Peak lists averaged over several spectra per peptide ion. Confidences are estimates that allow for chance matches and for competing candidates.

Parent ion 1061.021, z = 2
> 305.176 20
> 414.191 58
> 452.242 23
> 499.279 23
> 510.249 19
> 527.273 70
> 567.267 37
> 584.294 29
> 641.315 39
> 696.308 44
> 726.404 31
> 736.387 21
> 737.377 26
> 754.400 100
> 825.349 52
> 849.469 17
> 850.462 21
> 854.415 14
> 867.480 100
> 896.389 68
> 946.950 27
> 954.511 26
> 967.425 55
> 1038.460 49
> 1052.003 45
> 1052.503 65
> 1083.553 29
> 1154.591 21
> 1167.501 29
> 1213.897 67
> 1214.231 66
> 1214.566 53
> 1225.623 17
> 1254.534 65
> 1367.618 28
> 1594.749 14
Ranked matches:
  LDGQLGGLLSEAAAEEDFTGK, near certain, 99%
Mods: none; Elemental formula: C91H145N23O35; Calculated monoisotopic mass: 2120.0273 Da; Intensity explained: 87%; Backbone bonds with an ion: 16 of 20
Identified fragments: 305.18 (y3); 414.19 (b4); 452.24 (y4); 499.28 (a5); 510.25 (b5-NH3); 527.27 (b5); 567.27 (y5); 584.29 (b6); 641.32 (b7); 696.31 (y6); 726.40 (a8); 736.39 (b8-H2O); 737.38 (b8-NH3); 754.40 (b8); 825.35 (y7); 849.47 (b9-H2O); 850.46 (b9-NH3); 854.42 (y17(2+)); 867.48 (b9); 896.39 (y8); 946.95 (y19(2+)); 954.51 (b10); 967.43 (y9); 1038.46 (y10); 1052.00 (p-H2O(2+)); 1052.50 (p-NH3(2+)); 1083.55 (b11); 1154.59 (b12); 1167.50 (y11); 1225.62 (b13); 1254.53 (y12); 1367.62 (y13); 1594.75 (y16)

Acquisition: The biological source of the sample is Zea mays. Fragment ions were generated by CID.